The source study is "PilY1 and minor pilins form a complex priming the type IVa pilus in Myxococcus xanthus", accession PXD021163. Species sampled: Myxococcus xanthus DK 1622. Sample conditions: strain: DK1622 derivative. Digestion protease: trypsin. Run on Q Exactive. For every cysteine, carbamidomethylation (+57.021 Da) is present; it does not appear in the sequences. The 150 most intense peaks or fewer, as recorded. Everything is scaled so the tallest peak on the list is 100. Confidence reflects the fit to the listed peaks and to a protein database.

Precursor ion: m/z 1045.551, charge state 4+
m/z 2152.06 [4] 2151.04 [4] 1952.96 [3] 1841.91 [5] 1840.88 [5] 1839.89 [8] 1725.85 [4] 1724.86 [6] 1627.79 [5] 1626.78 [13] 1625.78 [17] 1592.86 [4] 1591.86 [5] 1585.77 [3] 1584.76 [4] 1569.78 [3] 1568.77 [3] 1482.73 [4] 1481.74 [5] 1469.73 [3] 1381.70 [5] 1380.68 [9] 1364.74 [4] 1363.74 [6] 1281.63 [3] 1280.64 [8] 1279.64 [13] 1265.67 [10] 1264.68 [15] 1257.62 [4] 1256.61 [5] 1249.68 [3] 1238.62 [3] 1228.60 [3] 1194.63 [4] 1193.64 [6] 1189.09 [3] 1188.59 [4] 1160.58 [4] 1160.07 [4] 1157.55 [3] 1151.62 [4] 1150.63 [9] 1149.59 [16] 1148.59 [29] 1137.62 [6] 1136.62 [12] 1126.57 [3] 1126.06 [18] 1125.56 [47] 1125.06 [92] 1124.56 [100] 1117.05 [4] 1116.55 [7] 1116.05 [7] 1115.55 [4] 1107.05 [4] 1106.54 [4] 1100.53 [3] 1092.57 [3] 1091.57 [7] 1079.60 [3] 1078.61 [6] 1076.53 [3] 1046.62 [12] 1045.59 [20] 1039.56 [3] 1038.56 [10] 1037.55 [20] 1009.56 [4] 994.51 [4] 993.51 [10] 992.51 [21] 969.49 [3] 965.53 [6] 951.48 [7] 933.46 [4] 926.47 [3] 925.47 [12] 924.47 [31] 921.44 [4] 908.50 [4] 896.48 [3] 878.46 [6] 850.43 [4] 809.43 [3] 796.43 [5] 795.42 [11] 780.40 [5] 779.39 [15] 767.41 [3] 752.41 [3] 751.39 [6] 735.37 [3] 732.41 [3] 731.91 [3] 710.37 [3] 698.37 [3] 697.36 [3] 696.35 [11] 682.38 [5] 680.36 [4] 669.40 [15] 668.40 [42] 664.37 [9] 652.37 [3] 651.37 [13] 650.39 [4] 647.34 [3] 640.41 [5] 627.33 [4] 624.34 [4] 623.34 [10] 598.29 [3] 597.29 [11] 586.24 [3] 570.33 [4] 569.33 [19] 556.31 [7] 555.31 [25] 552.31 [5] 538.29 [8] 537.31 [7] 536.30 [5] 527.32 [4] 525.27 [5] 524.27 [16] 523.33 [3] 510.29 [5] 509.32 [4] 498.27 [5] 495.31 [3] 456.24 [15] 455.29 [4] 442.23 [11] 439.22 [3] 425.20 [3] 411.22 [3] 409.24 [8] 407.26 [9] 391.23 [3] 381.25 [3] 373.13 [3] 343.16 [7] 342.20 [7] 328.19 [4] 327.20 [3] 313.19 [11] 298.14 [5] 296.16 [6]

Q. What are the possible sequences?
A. VNVELLPEALGEVVEIVGAPPTIDVGSTTMGVNVDQEFIK (near certain, 99%)

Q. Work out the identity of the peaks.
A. y3 = 407.26 | y4 = 536.30 | y5 = 664.37 | y6 = 779.39 | y7 = 878.46 | y8 = 992.51 | y9 = 1091.57 | y10 = 1148.59 | y11 = 1279.64 | y12 = 1380.68 | y13 = 1481.74 | y14 = 1568.77 | y15 = 1625.78 | y16 = 1724.86 | y17 = 1839.89 | y18 = 1952.96 | y21^2+ = 1124.56 | y22^2+ = 1160.07 | y23^2+ = 1188.59 | b3 = 313.19 | b4 = 442.23 | b5 = 555.31 | b6 = 668.40 | b9 = 965.53 | b10 = 1078.61 | b12 = 1264.68 | b13 = 1363.74 | b15 = 1591.86 | y5-NH3 = 647.34 | y21-H2O^2+ = 1115.55 | y21-NH3^2+ = 1116.05 | b3-NH3 = 296.16 | b4-NH3 = 425.20 | b5-H2O = 537.31 | b5-NH3 = 538.29 | b6-H2O = 650.39 | b6-NH3 = 651.37 | a5 = 527.32 | internal-PEA = 298.14 | internal-EVV = 328.19 | internal-VEL = 342.20 | internal-NVE = 343.16 | internal-DQE = 373.13 | internal-PPTI = 409.24 | internal-LPEA = 411.22 | internal-VELL = 455.29 | internal-NVEL = 456.24 | internal-PPTID = 524.27 | internal-PEALGE = 597.29 | internal-PPTIDV = 623.34 | internal-PPTID isotope = 525.27 | b5 isotope = 556.31 | internal-PEALGE isotope = 598.29 | internal-PPTIDV isotope = 624.34 | b6 isotope = 669.40 | y6 isotope = 780.40 | y8 isotope = 993.51 | y8 2nd isotope = 994.51 | y9 isotope = 1092.57 | y21-NH3^2+ isotope = 1116.55 | y21-NH3^2+ 2nd isotope = 1117.05 | y21^2+ isotope = 1125.06 | y21^2+ 2nd isotope = 1125.56 | y21^2+ 3rd isotope = 1126.06 | y10 isotope = 1149.59 | y22^2+ isotope = 1160.58 | y23^2+ isotope = 1189.09 | b12 isotope = 1265.67 | y11 isotope = 1280.64 | y11 2nd isotope = 1281.63 | b13 isotope = 1364.74 | y14 isotope = 1569.78 | b15 isotope = 1592.86 | y15 isotope = 1626.78 | y15 2nd isotope = 1627.79 | y16 isotope = 1725.85 | y17 isotope = 1840.88

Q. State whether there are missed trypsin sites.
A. Count: 0.

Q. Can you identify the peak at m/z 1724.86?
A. m/z: 1724.86 | Ion: y16 | Description: the last 16 residues (VGSTTMGVNVDQEFIK), charge 1+